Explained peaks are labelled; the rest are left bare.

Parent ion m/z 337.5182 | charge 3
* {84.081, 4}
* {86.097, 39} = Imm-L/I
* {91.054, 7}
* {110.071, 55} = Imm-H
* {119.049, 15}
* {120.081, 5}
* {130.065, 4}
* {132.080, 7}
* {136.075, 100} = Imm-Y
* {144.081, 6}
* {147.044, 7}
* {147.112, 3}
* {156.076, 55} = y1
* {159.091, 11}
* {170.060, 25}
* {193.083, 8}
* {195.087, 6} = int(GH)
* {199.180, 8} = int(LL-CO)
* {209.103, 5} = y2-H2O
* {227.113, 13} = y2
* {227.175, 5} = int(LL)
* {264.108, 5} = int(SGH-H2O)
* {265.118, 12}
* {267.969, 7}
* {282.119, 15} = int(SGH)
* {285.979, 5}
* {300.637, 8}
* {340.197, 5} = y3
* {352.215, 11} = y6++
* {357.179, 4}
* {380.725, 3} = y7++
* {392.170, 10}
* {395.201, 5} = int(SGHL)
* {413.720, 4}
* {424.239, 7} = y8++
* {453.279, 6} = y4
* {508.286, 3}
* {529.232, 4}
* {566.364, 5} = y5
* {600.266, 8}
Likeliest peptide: YSGHLLLAH - very high, 99%
Mods: none; Precursor error: -1.7 ppm; Matched intensity: 68%; Cleavages seen: 8 of 8; Source protein: Transformation/transcription domain-associated protein (TRRAP, Q9Y4A5); Observed mass: 1009.533 Da

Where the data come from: This sample is of Homo sapiens origin. Sample details: strain: K562; treatment: none (nuclear proteome); extract: nuclear extract, FASP digest; method: label-free, SAX fractionation; fraction: SAX pH 5. Fragmentation = HCD.